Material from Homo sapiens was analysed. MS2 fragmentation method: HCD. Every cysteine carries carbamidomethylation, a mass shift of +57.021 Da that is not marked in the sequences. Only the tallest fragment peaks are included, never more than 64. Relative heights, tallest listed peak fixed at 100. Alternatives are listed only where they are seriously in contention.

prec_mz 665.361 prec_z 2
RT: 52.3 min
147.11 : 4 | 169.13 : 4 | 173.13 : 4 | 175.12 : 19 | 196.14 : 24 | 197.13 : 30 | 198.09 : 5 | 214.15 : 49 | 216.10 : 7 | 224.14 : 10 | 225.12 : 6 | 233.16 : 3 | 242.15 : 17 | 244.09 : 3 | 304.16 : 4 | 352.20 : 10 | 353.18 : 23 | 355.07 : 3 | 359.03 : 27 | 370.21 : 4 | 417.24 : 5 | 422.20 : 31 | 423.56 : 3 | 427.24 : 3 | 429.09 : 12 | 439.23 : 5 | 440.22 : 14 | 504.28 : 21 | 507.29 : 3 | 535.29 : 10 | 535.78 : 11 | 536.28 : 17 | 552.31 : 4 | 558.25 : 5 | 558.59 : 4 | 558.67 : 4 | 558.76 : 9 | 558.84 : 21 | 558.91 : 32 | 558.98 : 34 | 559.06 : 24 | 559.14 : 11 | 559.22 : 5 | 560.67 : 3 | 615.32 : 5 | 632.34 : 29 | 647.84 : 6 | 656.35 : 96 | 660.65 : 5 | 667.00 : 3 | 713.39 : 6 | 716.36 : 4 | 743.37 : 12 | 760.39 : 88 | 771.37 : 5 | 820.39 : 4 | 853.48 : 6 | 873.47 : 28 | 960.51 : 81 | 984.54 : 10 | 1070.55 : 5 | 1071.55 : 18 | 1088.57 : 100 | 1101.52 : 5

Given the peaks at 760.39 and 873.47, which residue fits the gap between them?
Here the gap is 113.08, a match for leucine or isoleucine (L/I) with its residue mass of 113.08.

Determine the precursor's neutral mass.
A neutral mass of 1328.707 Da follows from (m/z − 1.00728) × 2.

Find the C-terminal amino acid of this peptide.
R = arginine.

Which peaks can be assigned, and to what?
175.12: y1
198.09: internal-QS-H2O
214.15: a2
216.10: internal-QS
224.14: b2-H2O
225.12: b2-NH3
242.15: b2
304.16: y2
352.20: b3-H2O
353.18: b3-NH3
370.21: b3
417.24: y3
439.23: b4-H2O
440.22: b4-NH3
504.28: y4
535.78: y9-H2O 2+
552.31: b5-H2O
632.34: y5
656.35: precursor-H2O 2+
743.37: y6-NH3
760.39: y6
873.47: y7
960.51: y8
1070.55: y9-H2O
1071.55: y9-NH3
1088.57: y9

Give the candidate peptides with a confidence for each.
QIQSIQQSIER
Certainty: secure, 99%
Alternatives: none found

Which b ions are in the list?
b2 and b3.